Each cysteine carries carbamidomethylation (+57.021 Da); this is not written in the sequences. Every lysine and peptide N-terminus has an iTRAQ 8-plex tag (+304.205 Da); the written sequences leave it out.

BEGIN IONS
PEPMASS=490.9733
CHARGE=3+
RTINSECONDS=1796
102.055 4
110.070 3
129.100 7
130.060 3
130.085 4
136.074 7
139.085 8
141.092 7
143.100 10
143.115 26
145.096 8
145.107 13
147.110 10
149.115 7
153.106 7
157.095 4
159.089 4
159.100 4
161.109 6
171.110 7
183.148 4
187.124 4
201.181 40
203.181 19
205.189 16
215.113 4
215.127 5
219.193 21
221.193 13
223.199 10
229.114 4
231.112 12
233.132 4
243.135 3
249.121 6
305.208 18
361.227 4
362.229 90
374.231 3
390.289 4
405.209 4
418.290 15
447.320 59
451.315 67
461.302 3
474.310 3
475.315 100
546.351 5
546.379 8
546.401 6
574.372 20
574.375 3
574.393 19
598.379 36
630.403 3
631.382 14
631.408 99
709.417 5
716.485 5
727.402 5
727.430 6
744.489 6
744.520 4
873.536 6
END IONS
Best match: GLVGIEFK
Assignment confidence: 99%
Modified residues: only the fixed ones
Molecular formula: C55[13C]14H115N15[15N]2O17
Calculated monoisotopic mass: 1469.9067 Da
Precursor mass error: -5.9 ppm
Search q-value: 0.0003
Peak annotations:
- b2, 475.315
- b4, 631.408
- b1, 362.229
- y1, 451.315
- a2, 447.320
- y2, 598.379
- int GI-CO, 143.115
- b3, 574.393
- int GI, 171.110
- int VG-CO, 129.100
- y3, 727.430
- b6, 873.536
- b5, 744.489
- a3, 546.401
- y7-H2O(2+), 546.351
- y3-H2O, 709.417
- Imm-E, 102.055
- int VG, 157.095
- int IE, 243.135

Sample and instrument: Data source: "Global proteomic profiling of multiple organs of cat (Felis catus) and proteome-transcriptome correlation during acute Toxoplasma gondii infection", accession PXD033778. The biological material was derived from Felis catus. Proteins were subjected to digestion with trypsin. Which instrument? TripleTOF 5600.